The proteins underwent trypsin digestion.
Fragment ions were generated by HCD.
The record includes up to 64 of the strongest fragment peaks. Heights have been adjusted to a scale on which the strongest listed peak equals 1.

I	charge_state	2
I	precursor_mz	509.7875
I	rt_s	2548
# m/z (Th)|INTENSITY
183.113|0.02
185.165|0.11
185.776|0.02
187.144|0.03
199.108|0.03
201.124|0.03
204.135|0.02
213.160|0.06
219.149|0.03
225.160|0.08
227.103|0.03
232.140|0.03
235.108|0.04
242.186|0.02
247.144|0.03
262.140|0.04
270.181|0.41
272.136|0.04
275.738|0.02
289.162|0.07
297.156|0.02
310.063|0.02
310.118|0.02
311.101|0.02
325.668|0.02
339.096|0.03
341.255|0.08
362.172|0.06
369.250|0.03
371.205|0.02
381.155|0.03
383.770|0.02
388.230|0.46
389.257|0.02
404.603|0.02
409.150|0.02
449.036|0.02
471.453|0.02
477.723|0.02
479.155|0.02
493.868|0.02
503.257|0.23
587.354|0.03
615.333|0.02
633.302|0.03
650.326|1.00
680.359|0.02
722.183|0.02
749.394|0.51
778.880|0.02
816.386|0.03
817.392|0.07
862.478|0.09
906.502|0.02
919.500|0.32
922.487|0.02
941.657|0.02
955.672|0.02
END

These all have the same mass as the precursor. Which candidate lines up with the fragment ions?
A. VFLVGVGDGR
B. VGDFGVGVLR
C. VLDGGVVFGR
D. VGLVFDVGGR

Candidate D. Compare the matched b and y ions: 4 for A, 2 for B, 3 for C and 11 for D.

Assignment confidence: 0.99
Matched peaks: 232.14 = y2, 289.16 = y3, 388.23 = y4, 503.26 = y5, 650.33 = y6, 325.67 = y6^2, 749.39 = y7, 862.48 = y8, 919.50 = y9, 270.18 = b3, 369.25 = b4, 272.14 = y3-NH3, 371.21 = y4-NH3, 633.30 = y6-NH3, 242.19 = a3, 341.26 = a4, 185.17 = internal LV-CO, 213.16 = internal LV, 219.15 = internal VF-CO, 247.14 = internal VF, 362.17 = internal VFD